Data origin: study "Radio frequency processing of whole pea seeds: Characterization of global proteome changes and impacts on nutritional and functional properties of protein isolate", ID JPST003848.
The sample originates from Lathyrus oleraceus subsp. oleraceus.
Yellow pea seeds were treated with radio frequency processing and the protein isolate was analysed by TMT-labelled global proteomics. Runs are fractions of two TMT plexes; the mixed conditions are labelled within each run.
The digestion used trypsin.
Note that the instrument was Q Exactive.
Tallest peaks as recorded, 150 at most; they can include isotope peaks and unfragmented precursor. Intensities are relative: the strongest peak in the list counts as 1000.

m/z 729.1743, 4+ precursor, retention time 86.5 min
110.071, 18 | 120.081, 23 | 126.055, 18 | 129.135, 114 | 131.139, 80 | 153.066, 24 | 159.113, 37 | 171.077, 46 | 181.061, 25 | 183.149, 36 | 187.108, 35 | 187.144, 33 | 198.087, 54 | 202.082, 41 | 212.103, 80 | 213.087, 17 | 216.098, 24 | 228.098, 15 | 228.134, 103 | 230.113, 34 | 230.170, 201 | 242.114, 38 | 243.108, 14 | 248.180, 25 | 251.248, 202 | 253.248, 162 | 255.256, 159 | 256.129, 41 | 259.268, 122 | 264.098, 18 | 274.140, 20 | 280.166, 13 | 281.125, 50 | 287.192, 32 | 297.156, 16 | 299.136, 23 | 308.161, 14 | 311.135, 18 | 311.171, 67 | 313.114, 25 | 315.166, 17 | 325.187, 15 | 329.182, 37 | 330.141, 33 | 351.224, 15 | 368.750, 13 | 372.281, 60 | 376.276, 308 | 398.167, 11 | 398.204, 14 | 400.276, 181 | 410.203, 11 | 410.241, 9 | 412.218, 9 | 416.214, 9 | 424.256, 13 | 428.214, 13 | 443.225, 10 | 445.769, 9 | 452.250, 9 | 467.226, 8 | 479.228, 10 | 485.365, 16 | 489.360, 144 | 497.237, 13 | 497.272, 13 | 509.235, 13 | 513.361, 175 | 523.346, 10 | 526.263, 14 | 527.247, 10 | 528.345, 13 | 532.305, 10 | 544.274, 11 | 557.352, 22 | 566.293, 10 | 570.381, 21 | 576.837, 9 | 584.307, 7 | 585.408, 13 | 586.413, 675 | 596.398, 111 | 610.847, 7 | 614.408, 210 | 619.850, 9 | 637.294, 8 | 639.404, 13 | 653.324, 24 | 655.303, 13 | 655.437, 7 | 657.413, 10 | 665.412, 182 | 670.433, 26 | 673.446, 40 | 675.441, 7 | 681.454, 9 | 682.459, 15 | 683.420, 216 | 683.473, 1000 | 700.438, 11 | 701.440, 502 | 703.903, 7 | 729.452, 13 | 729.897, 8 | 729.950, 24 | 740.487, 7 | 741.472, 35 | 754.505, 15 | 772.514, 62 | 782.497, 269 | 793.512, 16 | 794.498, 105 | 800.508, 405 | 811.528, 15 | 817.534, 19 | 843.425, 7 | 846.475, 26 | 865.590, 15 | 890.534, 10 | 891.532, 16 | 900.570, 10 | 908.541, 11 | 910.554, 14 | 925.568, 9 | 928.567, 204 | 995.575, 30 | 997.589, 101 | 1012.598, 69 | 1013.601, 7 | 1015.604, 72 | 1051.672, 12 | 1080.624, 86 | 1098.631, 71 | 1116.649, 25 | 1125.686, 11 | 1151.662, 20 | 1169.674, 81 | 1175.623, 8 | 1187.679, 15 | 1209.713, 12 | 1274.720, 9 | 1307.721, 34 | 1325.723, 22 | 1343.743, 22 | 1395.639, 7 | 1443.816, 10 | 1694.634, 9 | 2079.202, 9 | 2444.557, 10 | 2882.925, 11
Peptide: [TMT6plex]-GILTSVQSTASSVVQTISNQPPLK[TMT6plex]
Match confidence: 99%
Other possibilities: none close
PTMs: a TMT 6/10/11-plex tag on the N-terminus and a TMT 6/10/11-plex tag on K24; Theoretical neutral mass: 2912.6588 Da; Precursor error: +3.2 ppm; Share of listed intensity explained: 60%; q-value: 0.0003; Observed mass: 2912.668 Da; Residues the ladder does not order: S12-T16, Q20-P21
Matched peaks: [(586.413, "y3+"), (701.440, "b5+"), (800.508, "b6+"), (376.276, "y1+"), (782.497, "b6-H2O+"), (614.408, "b4+"), (928.567, "b7+"), (230.170, "tag ion"), (400.276, "b2+"), (513.361, "b3+"), (489.360, "y2+"), (129.135, "reporter"), (596.398, "b4-H2O+"), (794.498, "y5-NH3+"), (228.134, "int. VQ"), (997.589, "b8-H2O+"), (1169.674, "b10-H2O+"), (131.139, "reporter"), (212.103, "int. QT-H2O"), (1015.604, "b8+"), (1098.631, "b9-H2O+"), (1012.598, "y7+"), (311.171, "int. VQT-H2O"), (772.514, "a6+"), (372.281, "a2+"), (198.087, "int. QS-H2O"), (202.082, "int. SN"), (256.129, "int. SSV-H2O"), (673.446, "a5+"), (329.182, "int. VQT"), (159.113, "int. SV-CO"), (187.108, "int. SV"), (230.113, "int. QT"), (330.141, "int. SNQ"), (287.192, "b1+"), (995.575, "y7-NH3+"), (1116.649, "b9+"), (216.098, "int. QS"), (1343.743, "b12-H2O+"), (274.140, "int. SSV"), (315.166, "int. SVQ"), (485.365, "a3+"), (297.156, "int. SVQ-H2O"), (811.528, "y5+"), (1187.679, "b10+"), (910.554, "b7-H2O+"), (243.108, "int. NQ"), (1209.713, "y9-NH3+"), (908.541, "y6-NH3+"), (1125.686, "y8+"), (900.570, "a7+"), (443.225, "int. ISNQ"), (416.214, "int. TSVQ"), (1274.720, "b11+"), (925.568, "y6+"), (1013.601, "y7+ iso1")]